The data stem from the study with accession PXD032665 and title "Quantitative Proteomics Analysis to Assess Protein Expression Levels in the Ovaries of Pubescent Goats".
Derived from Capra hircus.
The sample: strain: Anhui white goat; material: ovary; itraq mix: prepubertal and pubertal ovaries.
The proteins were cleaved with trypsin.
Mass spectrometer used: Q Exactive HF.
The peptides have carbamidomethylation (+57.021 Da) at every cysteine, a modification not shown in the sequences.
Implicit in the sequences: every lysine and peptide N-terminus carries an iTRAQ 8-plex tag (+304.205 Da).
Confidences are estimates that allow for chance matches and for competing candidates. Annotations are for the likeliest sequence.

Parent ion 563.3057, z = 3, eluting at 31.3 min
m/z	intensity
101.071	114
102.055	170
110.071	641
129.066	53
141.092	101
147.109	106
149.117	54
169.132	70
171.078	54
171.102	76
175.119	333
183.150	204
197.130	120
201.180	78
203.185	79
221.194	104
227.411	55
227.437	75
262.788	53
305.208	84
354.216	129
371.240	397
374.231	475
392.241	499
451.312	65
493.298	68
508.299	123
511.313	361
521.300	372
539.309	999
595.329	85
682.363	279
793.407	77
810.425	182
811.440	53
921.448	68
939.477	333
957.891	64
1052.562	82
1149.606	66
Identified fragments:
immonium Q: 101.07
immonium E: 102.06
immonium H: 110.07
PV-28 internal: 169.13
y(1): 175.12
PV internal: 197.13
y(3)-17: 354.22
y(3): 371.24
b(1): 392.24
y(4): 508.30
a(2): 511.31
b(2)-18: 521.30
b(2): 539.31
y(5): 595.33
y(6): 682.36
y(7)-17: 793.41
y(7): 810.43
y(8)-18: 921.45
y(8): 939.48
y(9): 1052.56
y(10): 1149.61
Potential peptides:
1) SFPIEQSSHPVR	very strong
Precursor neutral mass: 1686.895 Da